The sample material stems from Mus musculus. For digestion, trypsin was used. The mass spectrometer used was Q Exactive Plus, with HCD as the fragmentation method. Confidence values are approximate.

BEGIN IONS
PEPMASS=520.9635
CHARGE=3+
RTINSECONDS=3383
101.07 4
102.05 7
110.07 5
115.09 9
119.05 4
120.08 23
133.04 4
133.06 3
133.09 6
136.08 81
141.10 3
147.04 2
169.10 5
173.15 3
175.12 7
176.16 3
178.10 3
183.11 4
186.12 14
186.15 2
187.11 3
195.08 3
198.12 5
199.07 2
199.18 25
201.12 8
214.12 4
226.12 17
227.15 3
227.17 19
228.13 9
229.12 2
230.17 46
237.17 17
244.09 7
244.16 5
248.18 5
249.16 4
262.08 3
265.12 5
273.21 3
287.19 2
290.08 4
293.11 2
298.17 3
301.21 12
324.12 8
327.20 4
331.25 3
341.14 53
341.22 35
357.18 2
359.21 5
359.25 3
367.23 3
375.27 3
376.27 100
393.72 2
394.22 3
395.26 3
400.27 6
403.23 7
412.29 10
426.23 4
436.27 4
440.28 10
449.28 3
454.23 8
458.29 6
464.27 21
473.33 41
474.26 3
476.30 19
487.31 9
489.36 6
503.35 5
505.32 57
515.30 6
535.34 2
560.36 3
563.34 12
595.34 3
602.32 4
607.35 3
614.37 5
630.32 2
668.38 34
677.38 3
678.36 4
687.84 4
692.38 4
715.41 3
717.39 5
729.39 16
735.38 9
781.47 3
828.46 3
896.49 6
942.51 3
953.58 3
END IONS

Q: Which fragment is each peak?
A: 101.07 -> imm Q; 102.05 -> imm E; 136.08 -> imm Y; 186.12 -> int(NV-CO); 198.12 -> int(PQ-CO); 199.18 -> a2; 201.12 -> int(DL-CO); 214.12 -> int(NV); 226.12 -> int(PQ); 227.17 -> b2; 228.13 -> int(LN); 229.12 -> int(DL); 230.17 -> cleaved tag; 244.09 -> int(QD); 244.16 -> y2-H2O^2; 265.12 -> int(YE-CO); 293.11 -> int(YE); 327.20 -> int(LNV); 341.14 -> int(PQD); 341.22 -> b3; 357.18 -> int(QDL); 359.25 -> y1-NH3; 376.27 -> y1; 412.29 -> a4; 440.28 -> b4; 454.23 -> int(PQDL); 487.31 -> y2-H2O; 505.32 -> y2; 602.32 -> y8-NH3^2; 668.38 -> y3; 781.47 -> y4; 896.49 -> y5

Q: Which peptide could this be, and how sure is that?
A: ILNVPQDLYEK(tmt) (0.99)

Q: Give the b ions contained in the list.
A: b2, b3 and b4.

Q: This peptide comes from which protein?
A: Acetyl-CoA carboxylase 1 (Acaca, Q5SWU9), residues 277 to 287.

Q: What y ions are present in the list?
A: y1, y2, y3, y4 and y5.

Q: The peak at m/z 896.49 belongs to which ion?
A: The signal at m/z 896.49 is annotated y5: the last 5 residues (DLYEK), charge 1+.